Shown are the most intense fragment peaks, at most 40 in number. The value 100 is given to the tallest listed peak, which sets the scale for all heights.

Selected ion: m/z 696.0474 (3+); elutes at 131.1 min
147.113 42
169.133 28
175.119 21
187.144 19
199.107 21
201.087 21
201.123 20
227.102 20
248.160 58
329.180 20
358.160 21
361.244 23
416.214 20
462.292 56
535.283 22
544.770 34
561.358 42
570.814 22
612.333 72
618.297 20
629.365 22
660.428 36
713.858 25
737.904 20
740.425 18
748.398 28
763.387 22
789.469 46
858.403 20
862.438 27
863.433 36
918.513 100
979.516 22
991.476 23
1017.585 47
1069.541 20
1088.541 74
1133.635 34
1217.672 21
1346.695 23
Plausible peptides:
1. KAESPVKEEAVEEVVTITK (0.99)
Modifications: none
Chemical formula: C91H156N22O33
Share of listed intensity explained: 65%
Order not fixed by the main ion series: A2-E3, P5-V6, E9-A10
Peak identities:
m/z 147.113: y(1)
m/z 201.087: internal AE
m/z 201.123: internal VT
m/z 248.160: y(2)
m/z 329.180: b(3)
m/z 358.160: internal VEE
m/z 361.244: y(3)
m/z 416.214: b(4)
m/z 462.292: y(4)
m/z 535.283: b(10)++
m/z 561.358: y(5)
m/z 612.333: b(6)
m/z 660.428: y(6)
m/z 713.858: b(13)++
m/z 737.904: y(13)++
m/z 740.425: b(7)
m/z 763.387: b(14)++
m/z 789.469: y(7)
m/z 918.513: y(8)
m/z 979.516: y(18)++
m/z 1017.585: y(9)
m/z 1069.541: b(10)
m/z 1217.672: y(11)
m/z 1346.695: y(12)

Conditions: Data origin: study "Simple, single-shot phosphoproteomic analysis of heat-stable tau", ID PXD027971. Species in the dataset: Macaca mulatta and Rattus norvegicus. Conditions of this sample: material: dorsolateral prefrontal cortex; time: 28.6 years of age; age group: aged; extract: heat-stable fraction, total lysate (unenriched). Protease for the digest: trypsin. The peptides were measured on Q Exactive.